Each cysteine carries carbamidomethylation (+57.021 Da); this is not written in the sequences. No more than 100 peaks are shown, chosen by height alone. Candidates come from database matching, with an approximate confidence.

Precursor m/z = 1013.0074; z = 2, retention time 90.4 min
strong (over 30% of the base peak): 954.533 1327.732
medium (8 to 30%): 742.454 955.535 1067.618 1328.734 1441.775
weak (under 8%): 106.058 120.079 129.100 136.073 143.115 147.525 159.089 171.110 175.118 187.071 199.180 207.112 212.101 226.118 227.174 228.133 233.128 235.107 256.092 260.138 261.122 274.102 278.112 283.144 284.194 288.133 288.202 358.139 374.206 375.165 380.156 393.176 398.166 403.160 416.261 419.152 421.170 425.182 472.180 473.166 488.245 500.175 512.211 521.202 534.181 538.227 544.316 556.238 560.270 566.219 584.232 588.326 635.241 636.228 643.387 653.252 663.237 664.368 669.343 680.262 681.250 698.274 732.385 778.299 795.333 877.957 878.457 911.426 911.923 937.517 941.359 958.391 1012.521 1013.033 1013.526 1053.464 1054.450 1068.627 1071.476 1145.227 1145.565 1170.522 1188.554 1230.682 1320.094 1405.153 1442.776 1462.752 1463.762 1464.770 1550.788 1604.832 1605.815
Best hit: GESFYNPYIPDVVQQLR, very strong
Formula: C93H137N23O28
Precursor mass error: -0.0 ppm
Intensity explained: 77%
Bond coverage: 14 of 16
Protein match: arginine--tRNA ligase (AXG93_3459s1170, A0A176W4C6)
Species: Marchantia polymorpha
What each peak is: y1 at 175.118, y2 at 288.202, y3 at 416.261, y4 at 544.316, y5 at 643.387, y6 at 742.454, y8 at 954.533, y9 at 1067.618, y10 at 1230.682, y11 at 1327.732, y11^2 at 664.368, y12 at 1441.775, y13 at 1604.832, b2 at 187.071, b3 at 274.102, b4 at 421.170, b5 at 584.232, b6 at 698.274, b7 at 795.333, b8 at 958.391, b9 at 1071.476, b3-18 at 256.092, b4-18 at 403.160, b5-18 at 566.219, b6-18 at 680.262, b6-17 at 681.250, b7-17 at 778.299, b8-17 at 941.359, b9-18 at 1053.464, b9-17 at 1054.450, a4 at 393.176, a5 at 556.238, int. SF-28 at 207.112, int. NP at 212.101, int. VQ at 228.133, int. PY-28 at 233.128, int. SF at 235.107, int. PY at 261.122, int. YN at 278.112, int. PYI at 374.206, int. YNP at 375.165, int. SFY-18 at 380.156, int. SFY at 398.166, int. FYN at 425.182, int. NPYI at 488.245, int. SFYN at 512.211, int. YNPY at 538.227, Imm-F at 120.079, Imm-Y at 136.073, y8 M+1 at 955.535, y9 M+1 at 1068.627, y11 M+1 at 1328.734, y12 M+1 at 1442.776

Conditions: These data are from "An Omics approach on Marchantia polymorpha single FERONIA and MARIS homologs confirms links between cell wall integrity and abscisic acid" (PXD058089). The sample analysed here came from Marchantia polymorpha. The sample: run type: fraction series; material: thallus with rhizoids; pooled conditions: Tak-1, Tak-2, Mpfer-1, Mpmri-1; extract: strong cation exchange fractionation; fraction: SCX fraction 8. Proteolysis was carried out with trypsin. The instrument in this experiment was Q Exactive Plus; ions were fragmented by HCD.